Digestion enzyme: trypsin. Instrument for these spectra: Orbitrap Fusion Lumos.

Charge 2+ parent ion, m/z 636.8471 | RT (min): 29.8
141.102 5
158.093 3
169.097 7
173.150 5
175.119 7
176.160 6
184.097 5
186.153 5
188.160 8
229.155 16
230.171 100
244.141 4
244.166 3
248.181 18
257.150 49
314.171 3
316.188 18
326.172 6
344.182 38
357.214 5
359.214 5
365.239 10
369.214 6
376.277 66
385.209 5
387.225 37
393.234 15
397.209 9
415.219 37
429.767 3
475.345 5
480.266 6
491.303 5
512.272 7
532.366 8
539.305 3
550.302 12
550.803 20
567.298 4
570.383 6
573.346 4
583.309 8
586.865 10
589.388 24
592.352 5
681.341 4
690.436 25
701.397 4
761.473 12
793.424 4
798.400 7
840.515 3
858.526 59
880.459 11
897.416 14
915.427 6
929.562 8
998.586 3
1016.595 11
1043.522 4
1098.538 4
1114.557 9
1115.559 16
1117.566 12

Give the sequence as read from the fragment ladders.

The precursor, m/z 636.8471 with charge state 2+, has neutral mass 1271.680 Da.

Take water plus a proton (19.018) as the start and read the y series from the C-terminus:
y1 376.277: +357.259 = K(+229.16)
y2 491.303: +115.026 = D
y3 592.352: +101.049 = T
y5 793.424: +201.072 = perhaps N + S (order unknown)
y6 880.459: +87.035 = S
Step from the final y ion to the whole peptide (MH+): 392.23 = Y with the terminal +229.16

The b-ion series, read from the N-terminus, with a start of 1.007 (one proton):
b1 393.234: +392.227 = Y with the terminal +229.16
b2 480.266: +87.032 = S
b3 567.298: +87.032 = S
b4 681.341: +114.043 = N
b6 897.416: +216.075 = perhaps D + T, or E + S (order unknown)
The gap from the last b ion to the whole peptide (MH+, less water) is 357.26, which corresponds to K(+229.16)

Match: [TMT6plex]-YSSNTDK[TMT6plex], calculated mass 1271.676 Da.

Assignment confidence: 99%
Labelled peaks:
y1+: 376.277
y2+: 491.303
y3+: 592.352
y5+: 793.424
y6+: 880.459
b1+: 393.234
b2+: 480.266
b3+: 567.298
b4+: 681.341
b6+: 897.416
a1+: 365.239
a3+: 539.305
whole tag: 230.171